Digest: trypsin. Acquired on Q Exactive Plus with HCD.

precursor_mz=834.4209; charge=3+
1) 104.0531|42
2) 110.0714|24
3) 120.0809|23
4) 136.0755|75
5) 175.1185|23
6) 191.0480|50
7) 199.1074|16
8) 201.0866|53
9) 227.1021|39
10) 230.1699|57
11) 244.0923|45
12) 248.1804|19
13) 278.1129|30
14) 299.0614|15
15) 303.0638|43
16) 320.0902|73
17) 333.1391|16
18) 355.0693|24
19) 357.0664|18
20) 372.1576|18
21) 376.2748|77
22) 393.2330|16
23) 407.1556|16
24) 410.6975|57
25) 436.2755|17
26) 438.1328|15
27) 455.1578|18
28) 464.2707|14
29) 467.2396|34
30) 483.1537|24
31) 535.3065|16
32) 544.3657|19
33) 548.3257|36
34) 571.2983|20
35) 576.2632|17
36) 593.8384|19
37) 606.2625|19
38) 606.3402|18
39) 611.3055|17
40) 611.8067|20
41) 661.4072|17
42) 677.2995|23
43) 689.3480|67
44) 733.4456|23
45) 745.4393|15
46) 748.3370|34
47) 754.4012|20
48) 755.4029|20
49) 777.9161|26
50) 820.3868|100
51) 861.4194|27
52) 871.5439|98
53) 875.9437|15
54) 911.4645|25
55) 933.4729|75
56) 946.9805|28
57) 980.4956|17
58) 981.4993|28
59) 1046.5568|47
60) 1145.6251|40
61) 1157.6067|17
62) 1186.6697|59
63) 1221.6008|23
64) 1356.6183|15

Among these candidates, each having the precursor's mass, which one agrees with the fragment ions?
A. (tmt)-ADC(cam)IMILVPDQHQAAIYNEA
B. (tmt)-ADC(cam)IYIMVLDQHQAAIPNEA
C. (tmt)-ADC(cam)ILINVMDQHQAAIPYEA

A

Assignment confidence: firm
Interpreted peaks: immonium M (104.05) | immonium H (110.07) | immonium Y (136.08) | y2-H2O (201.09) | whole tag (230.17) | y3 (333.14) | int(YNE) (407.16) | b3 (576.26) | int(PDQHQ) (606.26) | int(PDQHQA) (677.30) | b4 (689.35) | b5 (820.39) | b13²⁺ (875.94) | b14²⁺ (911.46) | b6 (933.47) | b15²⁺ (946.98) | b7 (1046.56) | b8 (1145.63) | y12 (1356.62)